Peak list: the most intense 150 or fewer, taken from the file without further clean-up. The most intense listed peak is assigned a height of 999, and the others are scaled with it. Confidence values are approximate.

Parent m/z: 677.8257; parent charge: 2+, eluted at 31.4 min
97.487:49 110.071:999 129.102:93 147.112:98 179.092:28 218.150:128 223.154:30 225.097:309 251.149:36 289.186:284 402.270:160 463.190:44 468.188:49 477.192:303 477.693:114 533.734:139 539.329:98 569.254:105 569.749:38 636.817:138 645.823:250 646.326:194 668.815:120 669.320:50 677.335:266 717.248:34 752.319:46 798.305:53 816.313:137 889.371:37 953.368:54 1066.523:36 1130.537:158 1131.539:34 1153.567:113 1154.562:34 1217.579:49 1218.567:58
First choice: HSEEM(+15.99)SVHIAAK 99%
Calculated monoisotopic mass: 1353.6347 Da
Protein's organism: Saccharomyces cerevisiae
Order taken from the database: E3-S6
Ion assignments: 110.07 [imm H] | 225.10 [b2] | 477.19 [b8^2+] | 289.19 [y3] | 645.82 [p-CH4SO^2+] | 646.33 [p-CH4SO^2+ iso1] | 402.27 [y4] | 1130.54 [y10] | 533.73 [b9^2+] | 816.31 [b7] | 218.15 [y2] | 668.82 [p-H2O^2+] | 477.69 [b8^2+ iso1] | 569.25 [b10^2+] | 539.33 [y5] | 147.11 [y1] | 129.10 [y1-H2O] | 953.37 [b8] | 798.31 [b7-H2O] | 669.32 [p-H2O^2+ iso1] | 468.19 [b8-H2O^2+] | 1217.58 [y11] | 752.32 [b7-CH4SO] | 889.37 [b8-CH4SO] | 251.15 [internal HI] | 717.25 [b6] | 1131.54 [y10 iso1] | 223.15 [internal HI-CO]

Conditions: The biological source of the sample is Saccharomyces cerevisiae. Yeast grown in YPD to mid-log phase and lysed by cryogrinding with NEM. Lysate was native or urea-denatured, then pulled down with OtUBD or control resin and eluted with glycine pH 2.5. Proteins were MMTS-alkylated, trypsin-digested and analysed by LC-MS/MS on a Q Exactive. Sample conditions: material: whole cell lysate, affinity pulldown eluate; medium: YPD; time: mid-exponential phase. Proteolysis was carried out with trypsin. Mass spectrometer used: Q Exactive.